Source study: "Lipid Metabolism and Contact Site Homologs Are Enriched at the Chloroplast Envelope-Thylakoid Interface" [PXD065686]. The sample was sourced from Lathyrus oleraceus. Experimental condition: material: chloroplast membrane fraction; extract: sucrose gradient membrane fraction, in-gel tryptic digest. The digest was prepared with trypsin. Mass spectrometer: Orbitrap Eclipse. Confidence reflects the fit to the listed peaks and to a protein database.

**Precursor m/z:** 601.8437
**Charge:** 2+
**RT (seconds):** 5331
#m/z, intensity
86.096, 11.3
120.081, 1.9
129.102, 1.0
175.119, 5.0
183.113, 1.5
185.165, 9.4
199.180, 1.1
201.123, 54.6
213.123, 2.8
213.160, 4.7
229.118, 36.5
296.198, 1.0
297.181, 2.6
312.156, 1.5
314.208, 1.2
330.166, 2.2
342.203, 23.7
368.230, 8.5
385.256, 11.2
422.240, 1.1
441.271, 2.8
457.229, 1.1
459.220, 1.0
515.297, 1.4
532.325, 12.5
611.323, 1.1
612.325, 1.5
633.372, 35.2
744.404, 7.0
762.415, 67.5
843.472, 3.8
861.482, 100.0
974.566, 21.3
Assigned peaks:
86.096,L/I immonium
120.081,F immonium
175.119,y1
185.165,int(IV-CO)
201.123,a2
213.160,int(IV)
229.118,b2
312.156,int(VET-H2O)
314.208,a3
330.166,int(VET)
342.203,b3
368.230,y3-NH3
385.256,y3
422.240,y7-H2O++
441.271,b4
515.297,y4-NH3
532.325,y4
633.372,y5
744.404,y6-H2O
762.415,y6
843.472,y7-H2O
861.482,y7
974.566,y8
Leading candidate: DLIVETFPLR
Probability: 0.99
Mods: none
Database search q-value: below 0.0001
Precursor neutral mass: 1201.673 Da